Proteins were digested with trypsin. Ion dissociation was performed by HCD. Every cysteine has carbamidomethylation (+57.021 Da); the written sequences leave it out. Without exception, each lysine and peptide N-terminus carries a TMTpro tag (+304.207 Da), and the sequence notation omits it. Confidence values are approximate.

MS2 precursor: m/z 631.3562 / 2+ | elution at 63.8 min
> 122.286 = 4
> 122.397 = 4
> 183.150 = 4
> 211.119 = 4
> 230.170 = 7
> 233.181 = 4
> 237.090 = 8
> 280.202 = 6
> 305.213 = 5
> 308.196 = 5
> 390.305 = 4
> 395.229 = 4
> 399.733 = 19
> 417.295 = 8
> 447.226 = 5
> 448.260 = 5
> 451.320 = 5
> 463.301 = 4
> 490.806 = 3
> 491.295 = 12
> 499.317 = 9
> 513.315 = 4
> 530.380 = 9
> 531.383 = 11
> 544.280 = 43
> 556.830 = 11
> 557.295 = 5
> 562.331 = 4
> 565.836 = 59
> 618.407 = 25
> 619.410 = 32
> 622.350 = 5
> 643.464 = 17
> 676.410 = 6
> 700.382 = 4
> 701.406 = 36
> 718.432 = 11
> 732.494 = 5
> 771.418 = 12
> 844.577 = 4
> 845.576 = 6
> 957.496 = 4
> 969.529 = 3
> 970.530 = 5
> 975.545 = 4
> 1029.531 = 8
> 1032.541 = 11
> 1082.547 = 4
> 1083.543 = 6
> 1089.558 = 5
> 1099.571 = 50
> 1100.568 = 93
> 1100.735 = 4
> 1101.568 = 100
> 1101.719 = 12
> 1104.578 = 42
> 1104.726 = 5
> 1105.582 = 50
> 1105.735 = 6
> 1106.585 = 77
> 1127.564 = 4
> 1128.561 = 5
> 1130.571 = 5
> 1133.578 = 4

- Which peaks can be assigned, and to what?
  237.090 = y2 | 305.213 = intact tag | 399.733 = b4-NH3²⁺ | 447.226 = y4 | 448.260 = b5-NH3²⁺ | 463.301 = a1 | 491.295 = b1 | 513.315 = b6²⁺ | 544.280 = y5 | 556.830 = b7²⁺ | 562.331 = b2 | 622.350 = parent-H2O²⁺ | 700.382 = y6 | 701.406 = b3-NH3 | 718.432 = b3 | 771.418 = y7

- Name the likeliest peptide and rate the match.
  WARPPISM - 99%

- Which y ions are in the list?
  y2, y4, y5, y6 and y7.

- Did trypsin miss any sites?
  None were missed.

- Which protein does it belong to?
  AP-2 complex subunit mu (Ap2m1, P84091), residues 381 to 388.